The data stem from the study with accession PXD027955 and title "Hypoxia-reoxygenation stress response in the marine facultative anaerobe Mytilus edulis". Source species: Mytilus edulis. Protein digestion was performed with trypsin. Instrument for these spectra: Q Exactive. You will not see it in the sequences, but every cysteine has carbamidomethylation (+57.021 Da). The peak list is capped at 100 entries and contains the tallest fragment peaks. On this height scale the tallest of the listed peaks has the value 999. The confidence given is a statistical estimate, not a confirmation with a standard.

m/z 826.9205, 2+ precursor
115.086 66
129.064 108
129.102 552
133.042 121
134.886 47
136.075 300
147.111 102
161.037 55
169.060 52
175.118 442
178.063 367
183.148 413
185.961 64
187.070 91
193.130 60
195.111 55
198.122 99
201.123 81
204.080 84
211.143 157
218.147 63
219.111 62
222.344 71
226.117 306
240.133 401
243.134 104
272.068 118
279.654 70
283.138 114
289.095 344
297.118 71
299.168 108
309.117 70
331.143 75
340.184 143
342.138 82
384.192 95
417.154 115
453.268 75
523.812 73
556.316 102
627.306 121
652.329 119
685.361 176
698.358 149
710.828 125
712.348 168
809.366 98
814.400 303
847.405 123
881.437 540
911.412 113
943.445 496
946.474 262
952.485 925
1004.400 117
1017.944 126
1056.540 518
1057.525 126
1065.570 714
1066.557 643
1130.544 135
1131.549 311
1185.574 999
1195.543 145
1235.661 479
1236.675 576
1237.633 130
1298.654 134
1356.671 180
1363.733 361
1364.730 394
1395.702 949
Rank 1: KEPIEIEEENGPIR
Reliability: 90%
PTMs: none
Elemental formula: C71H117N19O26
Backbone bonds with an ion: 9 of 13
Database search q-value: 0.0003
Taxon: Mytilus edulis
Measured neutral mass: 1651.826 Da
Fragment matches: y10 (1185.574), y12 (1395.702), y9 (1056.540), y8 (943.445), y1 (175.118), b2-H2O (240.133), y7 (814.400), y6 (685.361), y12++ (698.358), internal-EPI (340.184), y11 (1298.654), y5 (556.316), internal-PIEI (453.268)